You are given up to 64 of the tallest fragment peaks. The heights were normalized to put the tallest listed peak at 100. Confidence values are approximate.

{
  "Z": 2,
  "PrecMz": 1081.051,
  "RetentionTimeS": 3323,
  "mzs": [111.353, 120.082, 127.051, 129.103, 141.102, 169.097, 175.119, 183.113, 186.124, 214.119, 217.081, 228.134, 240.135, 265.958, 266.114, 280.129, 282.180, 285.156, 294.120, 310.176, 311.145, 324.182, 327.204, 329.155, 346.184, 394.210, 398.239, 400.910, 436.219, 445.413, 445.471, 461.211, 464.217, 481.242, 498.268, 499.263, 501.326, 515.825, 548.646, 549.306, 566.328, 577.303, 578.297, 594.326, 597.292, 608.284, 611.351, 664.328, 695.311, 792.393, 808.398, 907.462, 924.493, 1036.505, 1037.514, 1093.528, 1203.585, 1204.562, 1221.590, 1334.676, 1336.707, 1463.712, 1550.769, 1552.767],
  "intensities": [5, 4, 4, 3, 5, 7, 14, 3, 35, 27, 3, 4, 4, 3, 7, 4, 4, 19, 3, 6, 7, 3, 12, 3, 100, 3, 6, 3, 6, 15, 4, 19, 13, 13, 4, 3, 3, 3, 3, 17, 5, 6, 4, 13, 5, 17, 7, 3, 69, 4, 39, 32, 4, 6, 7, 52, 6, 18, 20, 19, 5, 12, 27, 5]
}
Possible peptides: {"NVLGNLSEIQGEVLSFDGNR": 0.99}
PTMs: none
Molecular formula: C92H149N27O33
Intensity explained: 74%
Backbone bonds with an ion: 16 of 19
Order not shown by the fragments: N1-V2, G4-N5, G18-N19
Peak annotations: imm. F = 120.08; y1 = 175.12; a2 = 186.12; b2 = 214.12; int. SE = 217.08; int. NL = 228.13; int. LGN = 285.16; b3-NH3 = 310.18; b3 = 327.20; y3-NH3 = 329.16; y3 = 346.18; int. LGNL = 398.24; y4 = 461.21; b5-NH3 = 481.24; b5 = 498.27; b6-NH3 = 594.33; y5 = 608.28; b6 = 611.35; y6 = 695.31; y7 = 808.40; y8 = 907.46; y9 = 1036.51; y9 isotope = 1037.51; y10 = 1093.53; y11-H2O = 1203.59; y11-NH3 = 1204.56; y11 = 1221.59; y12 = 1334.68; y13 = 1463.71

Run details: Source species: Homo sapiens. Peptide fragmentation: HCD.